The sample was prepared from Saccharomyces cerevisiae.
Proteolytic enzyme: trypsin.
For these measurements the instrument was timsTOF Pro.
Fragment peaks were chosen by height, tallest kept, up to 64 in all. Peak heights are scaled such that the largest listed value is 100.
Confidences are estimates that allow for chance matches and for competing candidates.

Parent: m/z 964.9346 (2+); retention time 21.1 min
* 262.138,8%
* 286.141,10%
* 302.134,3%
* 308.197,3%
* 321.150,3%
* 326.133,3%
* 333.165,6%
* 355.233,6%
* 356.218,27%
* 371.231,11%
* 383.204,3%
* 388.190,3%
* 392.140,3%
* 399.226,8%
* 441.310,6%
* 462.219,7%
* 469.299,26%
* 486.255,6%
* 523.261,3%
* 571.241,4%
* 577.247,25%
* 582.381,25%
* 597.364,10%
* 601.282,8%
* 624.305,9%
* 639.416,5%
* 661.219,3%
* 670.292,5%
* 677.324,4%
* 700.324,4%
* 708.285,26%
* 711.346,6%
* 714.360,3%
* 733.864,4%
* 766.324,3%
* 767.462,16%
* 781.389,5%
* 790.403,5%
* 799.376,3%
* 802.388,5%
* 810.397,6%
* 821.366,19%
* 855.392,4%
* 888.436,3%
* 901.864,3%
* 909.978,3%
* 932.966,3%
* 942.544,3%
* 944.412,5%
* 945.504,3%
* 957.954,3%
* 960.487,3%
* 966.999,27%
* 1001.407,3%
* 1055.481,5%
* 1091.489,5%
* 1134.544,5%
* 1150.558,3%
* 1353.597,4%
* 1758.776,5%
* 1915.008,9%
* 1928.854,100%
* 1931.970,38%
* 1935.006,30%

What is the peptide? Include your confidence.
VADLSDC[+57.0215]SLFIMDEADK, 0.99

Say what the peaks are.
262.138 -> y2; 286.141 -> b3; 371.231 -> a4; 399.226 -> b4; 462.219 -> y4; 486.255 -> b5; 577.247 -> y5; 601.282 -> b6; 708.285 -> y6; 821.366 -> y7; 1150.558 -> y10-H2O; 1758.776 -> y15; 1928.854 -> p

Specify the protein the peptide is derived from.
ATP-dependent RNA helicase DHH1 (DHH1, P39517), residues 183 to 199.

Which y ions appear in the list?
y2, y4, y5, y6, y7 and y15.

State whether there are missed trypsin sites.
None present.